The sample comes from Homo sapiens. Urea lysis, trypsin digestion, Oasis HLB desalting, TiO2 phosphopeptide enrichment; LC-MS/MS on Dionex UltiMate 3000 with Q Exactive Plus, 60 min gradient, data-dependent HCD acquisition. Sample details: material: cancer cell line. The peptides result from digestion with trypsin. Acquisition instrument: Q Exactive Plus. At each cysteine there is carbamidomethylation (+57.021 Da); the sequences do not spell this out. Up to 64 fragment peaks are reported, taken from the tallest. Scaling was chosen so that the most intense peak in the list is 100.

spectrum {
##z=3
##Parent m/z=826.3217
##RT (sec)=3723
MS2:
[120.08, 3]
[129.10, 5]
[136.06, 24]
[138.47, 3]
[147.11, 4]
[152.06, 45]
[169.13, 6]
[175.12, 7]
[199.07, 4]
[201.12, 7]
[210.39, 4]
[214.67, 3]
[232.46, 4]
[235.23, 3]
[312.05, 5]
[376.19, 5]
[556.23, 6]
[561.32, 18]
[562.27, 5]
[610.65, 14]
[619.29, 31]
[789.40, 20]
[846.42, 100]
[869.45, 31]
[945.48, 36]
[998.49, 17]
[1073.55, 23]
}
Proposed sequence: MES[Phospho]HS[Phospho]EDEDLAGAVGGLGWNSR (0.90)
PTMs: phosphorylation on S3 and phosphorylation on S5
Bonds covered: 9 of 21
From protein: Protein HEXIM2 (HEXIM2, Q96MH2)
Position in protein: 49-70
Organism: Homo sapiens
Labelled peaks:
175.12: y1
376.19: y3
562.27: y4
619.29: y5
789.40: y7
846.42: y8
945.48: y9
1073.55: y11
610.65: b9++